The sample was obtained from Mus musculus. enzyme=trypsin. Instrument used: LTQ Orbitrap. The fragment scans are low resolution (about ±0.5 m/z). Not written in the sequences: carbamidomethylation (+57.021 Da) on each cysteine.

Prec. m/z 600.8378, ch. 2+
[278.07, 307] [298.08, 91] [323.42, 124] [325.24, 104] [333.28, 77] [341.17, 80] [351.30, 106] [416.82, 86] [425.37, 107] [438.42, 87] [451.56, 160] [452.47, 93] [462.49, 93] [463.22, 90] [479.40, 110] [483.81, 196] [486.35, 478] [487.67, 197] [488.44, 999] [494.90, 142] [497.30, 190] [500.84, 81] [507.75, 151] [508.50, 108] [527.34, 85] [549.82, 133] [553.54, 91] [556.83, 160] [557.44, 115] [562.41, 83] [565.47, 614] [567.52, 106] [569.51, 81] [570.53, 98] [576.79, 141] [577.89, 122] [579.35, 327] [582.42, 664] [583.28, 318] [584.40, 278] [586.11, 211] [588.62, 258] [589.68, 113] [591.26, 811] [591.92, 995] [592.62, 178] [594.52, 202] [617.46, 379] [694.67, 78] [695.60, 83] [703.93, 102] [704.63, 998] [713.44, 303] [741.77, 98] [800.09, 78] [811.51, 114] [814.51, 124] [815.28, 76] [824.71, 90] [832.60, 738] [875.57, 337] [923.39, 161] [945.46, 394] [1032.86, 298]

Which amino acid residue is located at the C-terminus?
That is arginine (R).

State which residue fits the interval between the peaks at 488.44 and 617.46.
For a gap of 129.02, the match is glutamate (E), with residue mass 129.04.

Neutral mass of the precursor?
From (m/z − 1.00728) × 2 we get 1199.661 Da.

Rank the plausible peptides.
APSLQSEPLPR[+6.0201]
Match confidence: almost certain

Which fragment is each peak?
278.07 (y2) | 488.44 (y4) | 617.46 (y5) | 704.63 (y6) | 832.60 (y7) | 416.82 (y7²⁺) | 945.46 (y8) | 565.47 (y10²⁺) | 497.30 (b5) | 713.44 (b7) | 923.39 (b9) | 814.51 (y7-H2O) | 351.30 (b4-H2O) | 479.40 (b5-H2O) | 341.17 (a4) | 591.92 (precursor-H2O²⁺)

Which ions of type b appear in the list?
b5, b7 and b9.

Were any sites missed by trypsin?
The peptide contains none.